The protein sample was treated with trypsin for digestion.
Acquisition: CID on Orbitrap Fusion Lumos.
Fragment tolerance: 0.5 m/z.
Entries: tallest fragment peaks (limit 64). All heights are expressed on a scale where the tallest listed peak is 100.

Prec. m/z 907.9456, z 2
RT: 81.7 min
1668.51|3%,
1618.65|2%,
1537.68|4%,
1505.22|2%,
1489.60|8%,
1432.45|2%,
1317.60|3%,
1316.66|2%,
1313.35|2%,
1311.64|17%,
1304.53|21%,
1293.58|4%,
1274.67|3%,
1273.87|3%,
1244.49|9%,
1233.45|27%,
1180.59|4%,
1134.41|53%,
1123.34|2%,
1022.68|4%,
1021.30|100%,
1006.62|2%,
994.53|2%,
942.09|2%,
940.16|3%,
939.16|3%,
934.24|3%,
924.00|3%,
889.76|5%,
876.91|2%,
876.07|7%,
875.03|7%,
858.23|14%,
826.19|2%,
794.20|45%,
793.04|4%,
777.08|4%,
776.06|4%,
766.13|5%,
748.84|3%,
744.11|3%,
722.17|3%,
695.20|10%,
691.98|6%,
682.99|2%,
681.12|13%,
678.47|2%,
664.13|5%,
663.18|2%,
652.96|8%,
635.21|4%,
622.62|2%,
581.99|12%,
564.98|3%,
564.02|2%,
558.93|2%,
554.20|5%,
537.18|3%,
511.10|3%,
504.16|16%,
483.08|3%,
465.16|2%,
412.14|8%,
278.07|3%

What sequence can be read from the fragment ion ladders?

The uncharged mass of the precursor at m/z 907.9456 (2+) is 1813.877 Da.

From a start of water plus a proton (19.018), the y ions read from the C-terminal end:
y2 278.07: +259.05 = a mass that would fit K/Q + M
y4 504.16: +226.09 = a mass that would fit E + P, or L/I + L/I
y5 635.21: +131.05 = M
y6 691.98: +56.77 = G
y7 793.04: +101.06 = T
y? 1021.30: +228.26 = a gap (residues unknown)
y? 1134.41: +113.11 = L/I
y? 1233.45: +99.04 = V
y? 1304.53: +71.08 = A
y? 1432.45: +127.92 = K/Q
y? 1489.60: +57.15 = G
y? 1618.65: +129.05 = E
Delta mass, final y ion to intact peptide (MH+): 196.23 = a mass that would fit P + V

Start at 1.007 (a proton) and follow the b series from the N-terminus:
b? 511.10: +510.09 = a gap (residues unknown)
b? 581.99: +70.89 = A
b? 681.12: +99.13 = V
b? 794.20: +113.08 = L/I
b? 1123.34: +329.14 = a mass that would fit C(+125.05) + T
b? 1180.59: +57.25 = G
b? 1311.64: +131.05 = M
b? 1537.68: +226.04 = a mass that would fit E + P, or L/I + L/I
b? 1668.51: +130.83 = M
Between the last b ion and the whole peptide (MH+ - H2O): 128.36 = K/Q

These singly charged ions give only part of the sequence: [gap 196.23]EG(K/Q)AVL[gap 228.26]TGM[gap 226.04]M(K/Q). Each L may be isoleucine.

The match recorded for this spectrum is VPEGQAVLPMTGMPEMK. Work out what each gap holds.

VP weighs 196.121, for the gap of 196.23.
PM weighs 228.093, for the gap of 228.26.
PE weighs 226.095, for the gap of 226.04.
Total: 1813.878 Da calculated, 1813.877 Da from the precursor.

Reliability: confident, 99%
Annotation: 278.07 (y2), 483.08 (a5), 504.16 (y4), 511.10 (b5), 554.20 (a6), 564.02 (b6-H2O), 564.98 (b6-NH3), 581.99 (b6), 635.21 (y5), 652.96 (y12 2+), 663.18 (b7-H2O), 664.13 (b7-NH3), 681.12 (b7), 691.98 (y6), 793.04 (y7), 794.20 (b8), 858.23 (y16 2+), 1021.30 (y9), 1123.34 (b11), 1134.41 (y10), 1180.59 (b12), 1233.45 (y11), 1293.58 (b13-H2O), 1304.53 (y12), 1311.64 (b13), 1432.45 (y13), 1489.60 (y14), 1537.68 (b15), 1618.65 (y15), 1668.51 (b16)